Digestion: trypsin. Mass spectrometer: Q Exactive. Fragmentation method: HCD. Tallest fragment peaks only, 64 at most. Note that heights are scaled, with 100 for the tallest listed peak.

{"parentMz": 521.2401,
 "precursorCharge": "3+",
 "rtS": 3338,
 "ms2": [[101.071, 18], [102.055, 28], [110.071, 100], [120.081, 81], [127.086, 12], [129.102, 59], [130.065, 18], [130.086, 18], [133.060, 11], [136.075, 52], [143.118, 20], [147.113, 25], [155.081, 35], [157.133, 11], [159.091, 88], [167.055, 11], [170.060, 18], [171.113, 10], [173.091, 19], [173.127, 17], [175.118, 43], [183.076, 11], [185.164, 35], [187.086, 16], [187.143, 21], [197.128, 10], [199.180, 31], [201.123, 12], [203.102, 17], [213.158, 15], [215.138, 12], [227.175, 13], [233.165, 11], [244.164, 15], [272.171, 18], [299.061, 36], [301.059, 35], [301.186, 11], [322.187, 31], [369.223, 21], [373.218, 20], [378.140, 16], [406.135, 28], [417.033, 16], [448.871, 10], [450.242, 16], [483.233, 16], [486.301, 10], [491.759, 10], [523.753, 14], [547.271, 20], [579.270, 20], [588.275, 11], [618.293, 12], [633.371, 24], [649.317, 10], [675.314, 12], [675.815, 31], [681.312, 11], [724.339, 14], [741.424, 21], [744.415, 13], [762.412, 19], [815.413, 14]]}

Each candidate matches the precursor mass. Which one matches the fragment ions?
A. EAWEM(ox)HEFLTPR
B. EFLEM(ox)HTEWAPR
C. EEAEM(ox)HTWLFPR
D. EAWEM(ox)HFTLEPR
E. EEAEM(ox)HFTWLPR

Candidate A.

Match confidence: secure
Peak annotations: {"a1+": 102.055, "H immonium": 110.071, "F immonium": 120.081, "W immonium": 159.091, "a2+": 173.091, "y1+": 175.118, "b2-H2O+": 183.076, "y2+": 272.171, "y3+": 373.218, "y7++": 450.242, "y4+": 486.301, "y8-CH4SO++": 491.759, "y8++": 523.753, "y9-H2O++": 579.270, "y9++": 588.275, "y5+": 633.371, "y10-CH4SO++": 649.317, "y10++": 681.312, "y6+": 762.412}